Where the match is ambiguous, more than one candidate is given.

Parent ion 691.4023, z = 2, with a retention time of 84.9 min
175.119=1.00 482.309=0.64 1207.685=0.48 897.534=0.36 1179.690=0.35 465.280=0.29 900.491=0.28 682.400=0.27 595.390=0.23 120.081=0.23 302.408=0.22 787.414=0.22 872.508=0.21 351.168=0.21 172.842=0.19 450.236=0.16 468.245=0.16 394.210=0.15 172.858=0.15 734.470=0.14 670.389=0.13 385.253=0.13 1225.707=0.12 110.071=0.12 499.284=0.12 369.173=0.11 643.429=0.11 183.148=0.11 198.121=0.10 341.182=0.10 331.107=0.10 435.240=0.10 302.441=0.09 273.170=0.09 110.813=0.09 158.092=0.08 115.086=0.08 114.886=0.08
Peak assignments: 175.119 [y1]; 385.253 [y3]; 482.309 [y4]; 595.390 [y5]; 369.173 [b4]; 468.245 [b5]; 787.414 [b7]; 394.210 [b7^2+]; 900.491 [b8]; 499.284 [b9^2+]; 1207.685 [b11]; 158.092 [y1-17]; 465.280 [y4-17]; 734.470 [y6-17]; 897.534 [y7-17]; 351.168 [b4-18]; 450.236 [b5-18]; 341.182 [a4]; 1179.690 [a11]; 682.400 [prec-18^2+]
Suggested sequence: [Gln->pyro-Glu]-QIGSVYRLPPLR
Probability: 0.99
Other contenders: -
PTMs: cyclisation to pyroglutamate on the N-terminus; Elemental formula: C64H104N18O16; Intensity explained: 70%; Bonds covered: 6 of 11; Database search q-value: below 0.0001; Source protein: Histidine-rich glycoprotein (HRG, P04196); Location: 454-465; Protein's organism: Homo sapiens

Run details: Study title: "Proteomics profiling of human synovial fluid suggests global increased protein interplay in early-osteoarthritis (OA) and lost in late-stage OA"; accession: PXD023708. Sample source (organism): Homo sapiens. Sample conditions: material: synovial fluid; clinical group: knee osteoarthritis. Digestion enzyme: trypsin. Mass spectrometer: Q Exactive HF-X. Fragmentation method: HCD.